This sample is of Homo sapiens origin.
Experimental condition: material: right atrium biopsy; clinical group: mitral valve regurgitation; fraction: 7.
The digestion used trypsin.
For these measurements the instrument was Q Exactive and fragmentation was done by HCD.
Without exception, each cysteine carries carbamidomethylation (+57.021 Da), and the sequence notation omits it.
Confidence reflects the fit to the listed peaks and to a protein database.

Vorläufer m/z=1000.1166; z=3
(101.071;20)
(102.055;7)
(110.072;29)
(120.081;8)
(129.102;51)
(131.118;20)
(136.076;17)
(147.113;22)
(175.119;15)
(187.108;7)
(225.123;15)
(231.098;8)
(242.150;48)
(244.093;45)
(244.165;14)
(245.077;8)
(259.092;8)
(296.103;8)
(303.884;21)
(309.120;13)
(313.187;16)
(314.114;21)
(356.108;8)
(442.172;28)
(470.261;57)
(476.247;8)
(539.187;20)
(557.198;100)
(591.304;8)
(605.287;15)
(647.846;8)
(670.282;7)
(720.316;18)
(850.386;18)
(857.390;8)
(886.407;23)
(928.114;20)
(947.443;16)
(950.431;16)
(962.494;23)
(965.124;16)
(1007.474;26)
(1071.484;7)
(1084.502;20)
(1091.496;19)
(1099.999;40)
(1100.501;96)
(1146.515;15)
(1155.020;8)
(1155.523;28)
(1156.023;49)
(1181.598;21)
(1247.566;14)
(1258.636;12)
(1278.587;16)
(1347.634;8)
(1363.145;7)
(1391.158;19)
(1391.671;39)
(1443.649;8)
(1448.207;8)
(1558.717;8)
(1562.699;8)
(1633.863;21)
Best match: QWQDLQ(+0.98)GEIEAHTDVYHNLDENSQK, moderate; QWQ(+0.98)DLQGEIEAHTDVYHNLDENSQK, very low
Protein match: Dystrophin (DMD, P11532) | Position in protein: 2737-2761 | Precursor neutral mass: 2997.328 Da
Interpreted peaks, assuming the first:
(101.071;20) <a1+>
(102.055;7) <immonium E>
(110.072;29) <immonium H>
(120.081;8) <n/a>
(129.102;51) <y1-H2O+>
(131.118;20) <n/a>
(136.076;17) <immonium Y>
(147.113;22) <y1+>
(175.119;15) <n/a>
(187.108;7) <n/a>
(225.123;15) <n/a>
(231.098;8) <n/a>
(242.150;48) <n/a>
(244.093;45) <n/a>
(244.165;14) <n/a>
(245.077;8) <n/a>
(259.092;8) <n/a>
(296.103;8) <n/a>
(303.884;21) <n/a>
(309.120;13) <n/a>
(313.187;16) <n/a>
(314.114;21) <n/a>
(356.108;8) <n/a>
(442.172;28) <n/a>
(470.261;57) <n/a>
(476.247;8) <y4+>
(539.187;20) <n/a>
(557.198;100) <n/a>
(591.304;8) <n/a>
(605.287;15) <y5+>
(647.846;8) <n/a>
(670.282;7) <n/a>
(720.316;18) <y6+>
(850.386;18) <y14++>
(857.390;8) <n/a>
(886.407;23) <n/a>
(928.114;20) <n/a>
(947.443;16) <y8+>
(950.431;16) <y16++>
(962.494;23) <n/a>
(965.124;16) <n/a>
(1007.474;26) <n/a>
(1071.484;7) <y18++>
(1084.502;20) <y9+>
(1091.496;19) <y19-NH3++>
(1099.999;40) <y19++>
(1100.501;96) <y19++ isotope>
(1146.515;15) <n/a>
(1155.020;8) <n/a>
(1155.523;28) <y20-H2O++>
(1156.023;49) <y20-H2O++ isotope>
(1181.598;21) <n/a>
(1247.566;14) <y10+>
(1258.636;12) <n/a>
(1278.587;16) <y22++>
(1347.634;8) <n/a>
(1363.145;7) <n/a>
(1391.158;19) <n/a>
(1391.671;39) <n/a>
(1443.649;8) <y12-H2O+>
(1448.207;8) <n/a>
(1558.717;8) <n/a>
(1562.699;8) <y13+>
(1633.863;21) <n/a>